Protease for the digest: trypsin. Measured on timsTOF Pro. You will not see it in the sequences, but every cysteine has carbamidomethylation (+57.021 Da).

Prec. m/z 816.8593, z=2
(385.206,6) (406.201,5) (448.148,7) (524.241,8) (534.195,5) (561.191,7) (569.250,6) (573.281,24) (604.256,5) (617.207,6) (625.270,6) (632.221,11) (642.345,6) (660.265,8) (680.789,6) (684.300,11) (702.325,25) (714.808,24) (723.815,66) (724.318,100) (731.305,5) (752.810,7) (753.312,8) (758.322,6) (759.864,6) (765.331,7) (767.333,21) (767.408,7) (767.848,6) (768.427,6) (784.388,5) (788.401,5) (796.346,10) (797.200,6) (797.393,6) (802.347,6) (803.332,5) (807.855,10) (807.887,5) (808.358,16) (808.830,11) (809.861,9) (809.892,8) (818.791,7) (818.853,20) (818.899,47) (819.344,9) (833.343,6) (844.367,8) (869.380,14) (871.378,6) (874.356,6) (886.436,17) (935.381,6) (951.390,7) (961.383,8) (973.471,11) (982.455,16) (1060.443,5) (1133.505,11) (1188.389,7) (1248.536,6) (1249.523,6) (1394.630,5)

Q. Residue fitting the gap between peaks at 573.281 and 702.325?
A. Here the gap is 129.044, a match for glutamate (E) with its residue mass of 129.043.

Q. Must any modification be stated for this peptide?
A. None.

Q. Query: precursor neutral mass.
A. 1631.704 Da, calculated as (m/z − 1.00728) × 2.

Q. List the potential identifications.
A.
1. VSPTDCSAIEPEAEK, probability 90%

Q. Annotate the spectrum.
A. b4 (385.206), internal PTDCS (561.191), y5 (573.281), b6 (660.265), y6-H2O (684.300), y6 (702.325), y13-H2O²⁺ (714.808), y13²⁺ (723.815), y13²⁺ iso1 (724.318), y14-H2O²⁺ (758.322), y14²⁺ (767.333), y7-H2O (797.393), prec-H2O²⁺ (807.855), prec-NH3²⁺ (808.358), y8 (886.436), y9 (973.471), b10 (1060.443), y10 (1133.505), y11 (1248.536)

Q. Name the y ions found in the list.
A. y5, y6, y8, y9, y10, y11, y13 and y14.

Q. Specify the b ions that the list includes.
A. b4, b6 and b10.